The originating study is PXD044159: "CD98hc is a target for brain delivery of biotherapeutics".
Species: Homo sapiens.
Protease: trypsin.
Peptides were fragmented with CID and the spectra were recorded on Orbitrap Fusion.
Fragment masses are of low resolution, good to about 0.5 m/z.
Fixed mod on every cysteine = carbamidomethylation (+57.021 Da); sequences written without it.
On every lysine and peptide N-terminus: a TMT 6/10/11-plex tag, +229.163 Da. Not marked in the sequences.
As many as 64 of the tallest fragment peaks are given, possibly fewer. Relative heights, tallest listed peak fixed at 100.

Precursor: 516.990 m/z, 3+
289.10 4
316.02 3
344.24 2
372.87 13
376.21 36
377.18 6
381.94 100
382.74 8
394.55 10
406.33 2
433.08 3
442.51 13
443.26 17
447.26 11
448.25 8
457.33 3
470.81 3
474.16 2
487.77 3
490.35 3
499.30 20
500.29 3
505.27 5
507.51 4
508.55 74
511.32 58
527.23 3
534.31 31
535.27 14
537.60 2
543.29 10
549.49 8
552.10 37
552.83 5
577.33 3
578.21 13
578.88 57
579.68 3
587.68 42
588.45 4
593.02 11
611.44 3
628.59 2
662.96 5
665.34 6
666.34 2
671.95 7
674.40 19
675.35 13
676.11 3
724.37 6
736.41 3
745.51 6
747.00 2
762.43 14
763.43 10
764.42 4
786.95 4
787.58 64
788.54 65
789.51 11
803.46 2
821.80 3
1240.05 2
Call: AILFLPMSAK
Estimated confidence: 99%
Molecular formula: C68[13C]8H127N13[15N]2O16S
Calculated mass: 1547.9515 Da
Backbone bonds with an ion: 7 of 9
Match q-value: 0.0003
Protein: Fibroblast growth factor 2 (FGF2, P09038)
Location: 278-287
Protein's organism: Homo sapiens
Measured neutral mass: 1547.948 Da
Ion assignments: y5-H2O 2+ (372.87) | y1 (376.21) | y1 isotope (377.18) | y5 2+ (381.94) | b5 2+ (394.55) | b6 2+ (443.26) | y2 (447.26) | a3 or b7-H2O 2+ (499.30) | b7 2+ (508.55) | parent-H2O 3+ (511.32) | b3 (527.23) | y3 (534.31) | y3 isotope (535.27) | b8-H2O 2+ or b8-NH3 2+ (543.29) | b8 2+ (552.10) | b9-H2O 2+ (578.21) | b9 2+ (587.68) | y4 (665.34) | y4 isotope (666.34) | b4 (674.40) | y5 (762.43) | b5 (787.58)